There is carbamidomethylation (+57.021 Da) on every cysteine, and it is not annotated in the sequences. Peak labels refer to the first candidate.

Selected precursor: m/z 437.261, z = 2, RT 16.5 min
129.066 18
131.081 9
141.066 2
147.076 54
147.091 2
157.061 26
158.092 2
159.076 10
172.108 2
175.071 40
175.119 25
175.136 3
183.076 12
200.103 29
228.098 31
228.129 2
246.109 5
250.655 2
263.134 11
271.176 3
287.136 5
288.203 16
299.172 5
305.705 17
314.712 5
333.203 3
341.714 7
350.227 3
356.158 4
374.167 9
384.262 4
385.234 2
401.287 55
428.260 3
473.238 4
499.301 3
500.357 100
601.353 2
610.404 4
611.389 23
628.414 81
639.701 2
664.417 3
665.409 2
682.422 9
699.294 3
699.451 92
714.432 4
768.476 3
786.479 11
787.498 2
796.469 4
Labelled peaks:
| m/z | ion |
|---|---|
| 175.119 | y1 +R |
| 288.203 | y2 +L |
| 401.287 | y3 +L |
| 500.357 | y4 +V |
| 628.414 | y5 +Q |
| 314.712 | y5²⁺ |
| 699.451 | y6 +A |
| 350.227 | y6²⁺ |
| 786.479 | y7 +S |
| 175.071 | b2 +SS |
| 246.109 | b3 +A |
| 374.167 | b4 +Q |
| 473.238 | b5 +V |
| 158.092 | y1-NH3 |
| 271.176 | y2-NH3 |
| 384.262 | y3-NH3 |
| 611.389 | y5-NH3 |
| 682.422 | y6-NH3 |
| 341.714 | y6-NH3²⁺ |
| 768.476 | y7-H2O |
| 385.234 | y7-NH3²⁺ |
| 157.061 | b2-H2O |
| 228.098 | b3-H2O |
| 356.158 | b4-H2O |
| 147.076 | a2 |
| 428.260 | precursor-H2O²⁺ |
| 131.081 | int. SA-CO |
| 141.066 | int. SA-H2O |
| 159.076 | int. SA |
| 172.108 | int. AQ-CO |
| 200.103 | int. AQ |
| 287.136 | int. SAQ |
| 299.172 | int. AQV |
Peptide: SSAQVLLR (very strong, 99%)
Mods: none | Monoisotopic mass: 872.5080 Da | Matched intensity: 87% | Residues the ladder does not order: none

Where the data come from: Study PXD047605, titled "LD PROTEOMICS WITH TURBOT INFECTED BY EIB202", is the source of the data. The specimen is from Scophthalmus maximus. Experimental condition: material: liver lipid droplets; time: 48 hours post-injection; treatment: PBS injection (control). The peptides come from proteins digested with trypsin. Instrument: Q Exactive HF; fragmentation: HCD.